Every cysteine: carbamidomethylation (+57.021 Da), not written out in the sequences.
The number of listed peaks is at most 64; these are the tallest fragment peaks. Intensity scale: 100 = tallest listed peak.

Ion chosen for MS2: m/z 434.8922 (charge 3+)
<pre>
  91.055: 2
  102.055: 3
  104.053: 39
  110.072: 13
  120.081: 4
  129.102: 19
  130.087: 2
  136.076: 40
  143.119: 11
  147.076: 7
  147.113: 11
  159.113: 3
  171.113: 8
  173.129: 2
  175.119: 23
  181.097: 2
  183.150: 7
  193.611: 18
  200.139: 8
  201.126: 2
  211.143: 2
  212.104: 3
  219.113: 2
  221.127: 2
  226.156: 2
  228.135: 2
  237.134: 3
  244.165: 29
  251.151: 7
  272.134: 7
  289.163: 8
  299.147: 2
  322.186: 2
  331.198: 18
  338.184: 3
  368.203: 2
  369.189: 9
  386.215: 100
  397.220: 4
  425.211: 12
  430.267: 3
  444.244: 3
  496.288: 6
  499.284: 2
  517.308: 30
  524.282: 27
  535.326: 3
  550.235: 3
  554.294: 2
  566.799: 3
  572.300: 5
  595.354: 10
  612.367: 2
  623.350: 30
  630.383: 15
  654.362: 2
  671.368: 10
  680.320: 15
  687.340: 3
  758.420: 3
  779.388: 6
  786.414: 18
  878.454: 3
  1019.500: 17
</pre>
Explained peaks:
175.12: y1 +R
289.16: y2 +N
386.22: y3 +P
193.61: y3 2+
680.32: y5 +YM
779.39: y6 +V
878.45: y7 +V
425.21: b4
524.28: b5 +V
623.35: b6 +V
786.41: b7 +Y
272.13: y2-NH3
368.20: y3-H2O
369.19: y3-NH3
147.08: a2
397.22: a4
496.29: a5
595.35: a6
758.42: a7
212.10: int PN
237.13: int HV
251.15: int LH
338.18: int SLH
104.05: immonium M
110.07: immonium H
136.08: immonium Y
Likeliest peptide: SSLHVVYMPNR - 99%
Chemical formula: C57H91N17O16S
Calculated monoisotopic mass: 1301.6550 Da
Precursor error: -0.2 ppm
Matched intensity: 62%
Measured neutral mass: 1301.655 Da

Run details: Sample origin: Nematostella vectensis. For digestion, trypsin was used. What were the spectra measured on? Q Exactive. Peaks come from MaxQuant's processed lists, in which most multiply charged fragments are given as 1+.